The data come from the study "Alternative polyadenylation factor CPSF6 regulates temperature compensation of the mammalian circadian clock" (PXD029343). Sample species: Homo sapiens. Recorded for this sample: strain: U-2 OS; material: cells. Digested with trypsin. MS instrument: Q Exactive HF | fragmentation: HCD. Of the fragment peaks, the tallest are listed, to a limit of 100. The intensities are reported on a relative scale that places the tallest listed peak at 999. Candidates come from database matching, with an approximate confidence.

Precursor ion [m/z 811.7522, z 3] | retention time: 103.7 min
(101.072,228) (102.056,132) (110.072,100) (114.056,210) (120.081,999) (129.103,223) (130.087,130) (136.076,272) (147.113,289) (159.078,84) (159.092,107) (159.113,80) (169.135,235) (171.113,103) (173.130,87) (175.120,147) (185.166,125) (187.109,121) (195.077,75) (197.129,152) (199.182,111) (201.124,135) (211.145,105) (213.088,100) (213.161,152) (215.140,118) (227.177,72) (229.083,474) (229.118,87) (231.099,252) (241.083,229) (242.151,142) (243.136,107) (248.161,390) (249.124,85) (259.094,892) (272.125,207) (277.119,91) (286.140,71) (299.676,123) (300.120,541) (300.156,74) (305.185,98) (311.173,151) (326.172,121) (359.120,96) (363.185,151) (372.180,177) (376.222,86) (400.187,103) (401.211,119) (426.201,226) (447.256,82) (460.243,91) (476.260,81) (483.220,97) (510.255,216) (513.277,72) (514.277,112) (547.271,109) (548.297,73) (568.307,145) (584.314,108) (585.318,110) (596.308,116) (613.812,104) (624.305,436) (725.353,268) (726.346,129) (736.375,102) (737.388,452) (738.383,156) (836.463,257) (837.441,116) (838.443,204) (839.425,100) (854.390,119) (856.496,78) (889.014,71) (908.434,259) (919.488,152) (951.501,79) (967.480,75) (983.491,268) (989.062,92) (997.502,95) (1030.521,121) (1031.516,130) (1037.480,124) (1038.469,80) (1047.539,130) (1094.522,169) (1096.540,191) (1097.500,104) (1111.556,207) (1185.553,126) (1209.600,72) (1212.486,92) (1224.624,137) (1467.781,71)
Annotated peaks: 147.113 = y1 +K, 248.161 = y2 +T, 363.185 = y3 +D, 510.255 = y4 +F, 624.305 = y5 +N, 737.388 = y6 +L, 836.463 = y7 +V, 983.491 = y8 +M(+15.99), 1111.556 = y9 +Q, 1224.624 = y10 +L, 1031.516 = y18 2+, 259.094 = b2 +EE, 372.180 = b3 +I, 568.307 = b5 +PV, 854.390 = b8 +NDG, 967.480 = b9 +I, 1209.600 = b11 +EL, 129.103 = y1-H2O, 130.087 = y1-NH3, 919.488 = y8-CH4SO, 1094.522 = y9-NH3, 547.271 = y9-H2O 2+, 241.083 = b2-H2O, 102.056 = a1, 231.099 = a2, 286.140 = internal DGI, 300.156 = internal GIE, 311.173 = internal PVN, 400.187 = internal NDGI, 426.201 = internal PVND, 483.220 = internal PVNDG, 596.308 = internal PVNDGI, 101.072 = Imm-Q, 120.081 = Imm-F
Possible sequences:
- EEIPVNDGIELLQM(+15.99)VLNFDTK	99%
PTMs: oxidation on M14
Molecular formula: C107H173N25O37S
Precursor error: +8.3 ppm
Bond coverage: 15 of 20
Protein match: Exportin-5 (XPO5, Q9HAV4)
Species: Homo sapiens
Observed mass: 2432.235 Da
Residues whose order the peaks leave open: P4-V5, N6-G8, E10-L11